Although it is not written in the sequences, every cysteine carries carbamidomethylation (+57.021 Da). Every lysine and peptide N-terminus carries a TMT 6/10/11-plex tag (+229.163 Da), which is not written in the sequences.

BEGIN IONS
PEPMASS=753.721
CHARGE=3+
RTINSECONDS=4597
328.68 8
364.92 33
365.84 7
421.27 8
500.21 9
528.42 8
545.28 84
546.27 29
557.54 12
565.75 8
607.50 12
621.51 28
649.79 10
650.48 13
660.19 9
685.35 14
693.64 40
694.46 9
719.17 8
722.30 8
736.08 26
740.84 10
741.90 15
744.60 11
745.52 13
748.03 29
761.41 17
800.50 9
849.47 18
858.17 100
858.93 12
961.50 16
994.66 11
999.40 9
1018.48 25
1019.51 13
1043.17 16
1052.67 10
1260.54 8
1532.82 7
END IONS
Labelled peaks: b4++ = 364.92, b5++ = 421.27, b7++ = 500.21, y5-NH3 = 528.42, y5 = 545.28, y5 iso1 = 546.27, b9++ = 557.54, b10++ = 621.51, b11++ = 649.79, y6 = 660.19, b12++ = 693.64, b13-H2O++ = 740.84, p-H2O+++ = 748.03, y7 = 761.41, b14++ = 800.50, b15++ = 858.17, y9 = 961.50, b7 = 999.40, y10 = 1018.48, y10 iso1 = 1019.51, b19++ = 1043.17, y13 = 1260.54
Sequences that fit:
- RVQDLSAGGQGSLTDSGPER | 0.99
Molecular formula: C89[13C]4H156N29[15N]O35
Theoretical neutral mass: 2258.1454 Da
Bonds covered: 11 of 19
Source protein: Alpha-taxilin (TXLNA, P40222)
Location: 484-503
Species: Homo sapiens
Precursor neutral mass: 2258.141 Da

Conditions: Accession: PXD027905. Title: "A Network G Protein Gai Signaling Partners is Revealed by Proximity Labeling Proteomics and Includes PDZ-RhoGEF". Sample from Homo sapiens. Proteins were cut into peptides with trypsin. These are CID spectra acquired on Orbitrap Fusion. Expect fragment mass errors of up to 0.5 m/z.